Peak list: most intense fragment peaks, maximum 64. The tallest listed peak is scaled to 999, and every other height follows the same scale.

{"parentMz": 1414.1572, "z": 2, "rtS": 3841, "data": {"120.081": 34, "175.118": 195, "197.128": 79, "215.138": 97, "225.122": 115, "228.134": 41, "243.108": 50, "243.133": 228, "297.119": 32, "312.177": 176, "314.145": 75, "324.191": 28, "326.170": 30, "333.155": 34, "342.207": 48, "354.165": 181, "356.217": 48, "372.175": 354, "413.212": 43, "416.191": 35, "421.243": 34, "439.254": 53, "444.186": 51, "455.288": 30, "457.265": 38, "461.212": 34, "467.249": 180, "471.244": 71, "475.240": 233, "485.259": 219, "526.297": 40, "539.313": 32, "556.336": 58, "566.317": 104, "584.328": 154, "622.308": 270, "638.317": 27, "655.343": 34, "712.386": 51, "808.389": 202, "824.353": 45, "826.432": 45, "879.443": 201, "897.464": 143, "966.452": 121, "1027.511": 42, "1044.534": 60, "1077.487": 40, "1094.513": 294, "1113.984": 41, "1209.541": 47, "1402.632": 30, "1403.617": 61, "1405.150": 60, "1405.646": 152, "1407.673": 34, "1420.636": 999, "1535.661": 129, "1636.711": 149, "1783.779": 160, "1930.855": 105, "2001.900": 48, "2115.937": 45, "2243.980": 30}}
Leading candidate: ELELVQNAFFTDPNDQSAWFYHR (confidence 99%)
Molecular formula: C130H179N33O39; Error: -1.4 ppm; Bonds covered: 19 of 22; Protein: Geranylgeranyl transferase type-2 subunit alpha (RABGGTA, Q92696); Protein's organism: Homo sapiens; Order not shown by the fragments: E1-L2, P13-N14, S17-A18
Fragment assignments: 120.081 (immonium F), 175.118 (y1), 215.138 (a2), 225.122 (b2-H2O), 228.134 (VQ internal), 243.108 (QN internal), 243.133 (b2), 312.177 (y2), 314.145 (QNA internal), 333.155 (NAF internal), 354.165 (b3-H2O), 356.217 (LEL internal), 372.175 (b3), 413.212 (VQNA internal), 455.288 (LELV internal), 457.265 (a4), 461.212 (QNAF internal), 467.249 (b4-H2O), 475.240 (y3), 485.259 (b4), 556.336 (a5), 566.317 (b5-H2O), 584.328 (b5), 622.308 (y4), 712.386 (b6), 808.389 (y5), 826.432 (b7), 897.464 (b8), 966.452 (y7), 1027.511 (b9-NH3), 1044.534 (b9), 1077.487 (y8-NH3), 1094.513 (y8), 1113.984 (y18-NH3^2), 1209.541 (y9), 1402.632 (y11-H2O), 1403.617 (y11-NH3), 1405.150 (precursor-H2O^2), 1405.646 (precursor-NH3^2), 1407.673 (b12), 1420.636 (y11), 1535.661 (y12), 1636.711 (y13), 1783.779 (y14), 1930.855 (y15), 2001.900 (y16), 2115.937 (y17), 2243.980 (y18)

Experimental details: Sample: Homo sapiens. The protein sample was treated with trypsin for digestion. Note that fragmentation was by HCD.